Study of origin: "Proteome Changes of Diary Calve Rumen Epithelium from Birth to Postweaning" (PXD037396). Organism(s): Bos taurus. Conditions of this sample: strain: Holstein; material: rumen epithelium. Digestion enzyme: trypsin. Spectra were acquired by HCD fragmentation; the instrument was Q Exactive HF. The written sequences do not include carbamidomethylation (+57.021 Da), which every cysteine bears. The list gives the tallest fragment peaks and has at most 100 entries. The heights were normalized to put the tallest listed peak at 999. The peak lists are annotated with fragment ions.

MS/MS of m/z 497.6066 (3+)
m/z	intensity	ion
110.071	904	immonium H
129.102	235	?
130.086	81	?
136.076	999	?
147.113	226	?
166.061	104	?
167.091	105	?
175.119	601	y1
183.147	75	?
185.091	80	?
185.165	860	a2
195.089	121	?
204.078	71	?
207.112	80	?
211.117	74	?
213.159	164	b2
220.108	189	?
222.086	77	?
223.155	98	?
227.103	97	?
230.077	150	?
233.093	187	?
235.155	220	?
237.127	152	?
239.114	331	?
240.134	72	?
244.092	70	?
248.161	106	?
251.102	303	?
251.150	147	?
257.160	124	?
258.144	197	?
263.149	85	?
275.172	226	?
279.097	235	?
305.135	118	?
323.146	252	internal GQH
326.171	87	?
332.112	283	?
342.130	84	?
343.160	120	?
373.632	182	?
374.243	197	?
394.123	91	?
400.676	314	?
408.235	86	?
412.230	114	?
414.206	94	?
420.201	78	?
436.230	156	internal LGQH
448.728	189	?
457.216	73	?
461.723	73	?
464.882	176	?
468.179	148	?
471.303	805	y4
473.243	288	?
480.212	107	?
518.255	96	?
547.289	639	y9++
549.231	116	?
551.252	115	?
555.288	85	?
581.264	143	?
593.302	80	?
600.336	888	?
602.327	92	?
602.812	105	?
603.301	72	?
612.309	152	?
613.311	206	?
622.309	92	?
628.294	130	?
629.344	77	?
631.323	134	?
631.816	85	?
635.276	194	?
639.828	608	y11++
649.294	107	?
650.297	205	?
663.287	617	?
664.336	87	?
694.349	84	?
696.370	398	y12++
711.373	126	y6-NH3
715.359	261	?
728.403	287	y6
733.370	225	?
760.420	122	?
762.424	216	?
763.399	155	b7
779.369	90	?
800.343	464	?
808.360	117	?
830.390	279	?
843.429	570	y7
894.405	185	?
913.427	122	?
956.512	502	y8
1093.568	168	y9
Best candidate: VLGQHLDQEPAKR (0.99)
Modifications: none; Formula: C64H107N21O20; Precursor error: -1.4 ppm; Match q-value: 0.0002; Taxon: Bos taurus; Observed mass: 1489.798 Da; Order not fixed by the main ion series: G3-Q4, Q8-E9, P10-K12